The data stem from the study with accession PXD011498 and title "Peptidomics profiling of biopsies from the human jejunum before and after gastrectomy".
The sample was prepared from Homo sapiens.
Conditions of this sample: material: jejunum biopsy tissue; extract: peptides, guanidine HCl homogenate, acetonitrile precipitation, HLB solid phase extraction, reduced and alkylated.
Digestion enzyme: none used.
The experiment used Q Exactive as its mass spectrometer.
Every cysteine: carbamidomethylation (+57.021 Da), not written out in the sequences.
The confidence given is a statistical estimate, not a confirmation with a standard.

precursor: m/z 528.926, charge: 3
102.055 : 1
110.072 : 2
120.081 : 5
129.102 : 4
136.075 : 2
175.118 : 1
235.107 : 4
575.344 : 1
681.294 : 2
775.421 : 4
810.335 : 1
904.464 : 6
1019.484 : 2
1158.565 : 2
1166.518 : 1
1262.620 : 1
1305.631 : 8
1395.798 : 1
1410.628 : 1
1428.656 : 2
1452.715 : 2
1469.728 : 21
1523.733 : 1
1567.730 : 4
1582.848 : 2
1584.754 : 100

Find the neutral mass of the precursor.
Neutral mass: 1583.756 Da; formula: (m/z − 1.00728) × 3.

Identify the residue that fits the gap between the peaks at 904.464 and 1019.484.
Measured gap 115.020 versus residue mass 115.027: a match to aspartate (D).

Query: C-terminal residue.
That is arginine (R).

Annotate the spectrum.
{"102.055": "imm. E", "120.081": "imm. F", "175.118": "y1", "235.107": "a2", "575.344": "y4", "681.294": "b5", "775.421": "y6", "810.335": "b6", "904.464": "y7", "1019.484": "y8", "1158.565": "y9-NH3", "1166.518": "b9", "1305.631": "y10-NH3", "1410.628": "b11", "1452.715": "y11-NH3", "1469.728": "y11", "1584.754": "parent"}

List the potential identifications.
DFFRDEAERIMR (99%)